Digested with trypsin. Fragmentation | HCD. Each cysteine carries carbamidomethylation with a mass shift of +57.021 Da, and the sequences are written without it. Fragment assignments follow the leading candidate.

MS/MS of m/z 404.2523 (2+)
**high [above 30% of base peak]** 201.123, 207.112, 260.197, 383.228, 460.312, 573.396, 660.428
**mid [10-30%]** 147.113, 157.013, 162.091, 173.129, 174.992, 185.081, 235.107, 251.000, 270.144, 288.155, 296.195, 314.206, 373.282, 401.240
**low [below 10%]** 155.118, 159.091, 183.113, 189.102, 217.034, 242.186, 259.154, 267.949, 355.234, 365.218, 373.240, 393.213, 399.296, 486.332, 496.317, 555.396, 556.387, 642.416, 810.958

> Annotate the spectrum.
147.11: y(1), 260.20: y(2), 373.28: y(3), 460.31: y(4), 573.40: y(5), 660.43: y(6), 235.11: b(2), 242.19: y(2)-H2O, 642.42: y(6)-H2O, 207.11: a(2), 173.13: int(SL-CO), 183.11: int(SL-H2O), 201.12: int(SL), 270.14: int(SLS-H2O), 288.16: int(SLS), 296.20: int(LSL-H2O), 314.21: int(LSL), 401.24: int(SLSL)

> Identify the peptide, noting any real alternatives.
1) FSLSLLK, 99%

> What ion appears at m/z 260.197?
Peak m/z 260.197 -> y(2): the last 2 residues (LK), charge 1+.

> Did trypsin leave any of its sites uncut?
Missed cleavages: none.